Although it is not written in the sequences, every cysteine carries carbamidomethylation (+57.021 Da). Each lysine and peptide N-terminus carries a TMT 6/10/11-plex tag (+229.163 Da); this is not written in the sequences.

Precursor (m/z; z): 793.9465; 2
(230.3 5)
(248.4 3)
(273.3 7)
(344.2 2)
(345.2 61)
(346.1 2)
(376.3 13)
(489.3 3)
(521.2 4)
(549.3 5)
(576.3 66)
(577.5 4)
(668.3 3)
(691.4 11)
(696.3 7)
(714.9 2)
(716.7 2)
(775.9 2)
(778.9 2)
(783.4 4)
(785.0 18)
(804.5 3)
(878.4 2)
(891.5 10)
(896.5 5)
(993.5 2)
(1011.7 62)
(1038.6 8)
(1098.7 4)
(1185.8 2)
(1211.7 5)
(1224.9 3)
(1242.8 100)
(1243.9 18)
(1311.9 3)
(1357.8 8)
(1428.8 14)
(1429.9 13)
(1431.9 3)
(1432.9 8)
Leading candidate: N[Deamidated]GFFSIDSLK
Confidence: confident, 98%
Mods: deamidation on N1 | Elemental formula: C68[13C]8H117N13[15N]2O21 | Explained intensity: 84% | Backbone bonds with an ion: 9 of 9 | Protein: Nodal modulator 3 (PAPYR_3891, A0ABQ8UQM5) | Location: 351-360 | Measured neutral mass: 1585.878 Da | Stretches of unproven order: none
Assigned peaks:
(230.3 5) ?
(248.4 3) ?
(273.3 7) ?
(344.2 2) ?
(345.2 61) b1+
(346.1 2) ?
(376.3 13) y1+
(489.3 3) y2+
(521.2 4) a3+
(549.3 5) b3+
(576.3 66) y3+
(577.5 4) y3+ 13C
(668.3 3) a4+
(691.4 11) y4+
(696.3 7) b4+
(714.9 2) ?
(716.7 2) ?
(775.9 2) ?
(778.9 2) ?
(783.4 4) b5+
(785.0 18) p-H2O++
(804.5 3) y5+
(878.4 2) b6-H2O+
(891.5 10) y6+
(896.5 5) b6+
(993.5 2) b7-H2O+
(1011.7 62) b7+
(1038.6 8) y7+
(1098.7 4) b8+
(1185.8 2) y8+
(1211.7 5) b9+
(1224.9 3) ?
(1242.8 100) y9+
(1243.9 18) y9+ 13C
(1311.9 3) ?
(1357.8 8) ?
(1428.8 14) ?
(1429.9 13) ?
(1431.9 3) ?
(1432.9 8) ?

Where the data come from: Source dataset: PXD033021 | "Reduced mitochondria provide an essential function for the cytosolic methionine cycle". Organism(s): Paratrimastix pyriformis. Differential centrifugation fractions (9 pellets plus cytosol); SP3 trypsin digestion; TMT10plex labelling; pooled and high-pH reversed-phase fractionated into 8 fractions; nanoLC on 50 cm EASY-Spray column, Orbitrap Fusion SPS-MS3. Digestion protease: trypsin. MS/MS on Orbitrap Fusion, fragmentation by CID. Low-resolution MS/MS; allow 0.5 m/z on fragment masses.